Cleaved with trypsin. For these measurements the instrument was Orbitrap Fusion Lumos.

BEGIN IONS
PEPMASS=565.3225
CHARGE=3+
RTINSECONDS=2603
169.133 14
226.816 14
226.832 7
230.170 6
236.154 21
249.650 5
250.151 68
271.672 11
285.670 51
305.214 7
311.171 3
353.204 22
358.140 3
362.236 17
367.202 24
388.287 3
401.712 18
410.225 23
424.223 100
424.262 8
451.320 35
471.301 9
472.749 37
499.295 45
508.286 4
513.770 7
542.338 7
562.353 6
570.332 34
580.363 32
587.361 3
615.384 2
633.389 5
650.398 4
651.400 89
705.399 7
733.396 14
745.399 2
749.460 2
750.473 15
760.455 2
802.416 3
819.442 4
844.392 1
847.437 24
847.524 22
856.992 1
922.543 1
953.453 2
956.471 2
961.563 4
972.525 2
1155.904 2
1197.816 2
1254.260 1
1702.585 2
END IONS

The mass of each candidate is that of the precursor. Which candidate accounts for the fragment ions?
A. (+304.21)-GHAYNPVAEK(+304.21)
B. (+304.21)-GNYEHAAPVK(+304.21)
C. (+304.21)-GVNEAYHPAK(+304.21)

A, peptide (+304.21)-GHAYNPVAEK(+304.21). Match counts for b and y ions: 17 for A, 2 for B and 2 for C.

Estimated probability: 0.99
Fragment matches:
  250.151 b2++
  285.670 b3++
  305.214 cleaved tag
  311.171 internal-NPV
  362.236 b1
  367.202 b4++
  424.223 b5++
  424.262 y5++
  451.320 y1
  471.301 a2
  472.749 b6++
  499.295 b2
  513.770 b7-NH3++
  542.338 a3
  562.353 y2-H2O
  570.332 b3
  580.363 y2
  633.389 y3-H2O
  651.400 y3
  705.399 a4
  733.396 b4
  750.473 y4
  819.442 a5
  847.437 b5
  847.524 y5
  961.563 y6